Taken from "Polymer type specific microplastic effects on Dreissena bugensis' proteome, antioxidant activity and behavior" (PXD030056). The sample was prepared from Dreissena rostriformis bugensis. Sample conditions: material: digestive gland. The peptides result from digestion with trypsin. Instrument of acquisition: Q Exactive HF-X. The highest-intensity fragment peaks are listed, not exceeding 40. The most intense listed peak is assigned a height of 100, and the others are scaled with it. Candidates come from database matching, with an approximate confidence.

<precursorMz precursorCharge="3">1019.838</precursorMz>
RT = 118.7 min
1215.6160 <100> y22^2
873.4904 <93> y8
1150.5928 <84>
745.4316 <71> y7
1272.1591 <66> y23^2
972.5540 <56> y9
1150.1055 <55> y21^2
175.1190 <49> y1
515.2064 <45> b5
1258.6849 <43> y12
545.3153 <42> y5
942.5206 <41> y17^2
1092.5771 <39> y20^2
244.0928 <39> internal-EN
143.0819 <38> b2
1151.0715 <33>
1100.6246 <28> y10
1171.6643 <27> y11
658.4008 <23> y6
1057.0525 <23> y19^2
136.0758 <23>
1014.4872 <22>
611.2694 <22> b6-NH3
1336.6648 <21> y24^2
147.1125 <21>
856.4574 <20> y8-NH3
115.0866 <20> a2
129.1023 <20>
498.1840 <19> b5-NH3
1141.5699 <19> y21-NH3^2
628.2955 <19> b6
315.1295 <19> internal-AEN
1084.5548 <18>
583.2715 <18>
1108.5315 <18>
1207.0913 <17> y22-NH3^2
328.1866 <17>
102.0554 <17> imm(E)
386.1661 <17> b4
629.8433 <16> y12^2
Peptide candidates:
#1 AAENELMDANDRLNELSAQVQSLGGQKR 0.99
Mods: none | Theoretical neutral mass: 3056.4945 Da | Explained intensity: 80% | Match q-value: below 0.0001 | Measured neutral mass: 3056.492 Da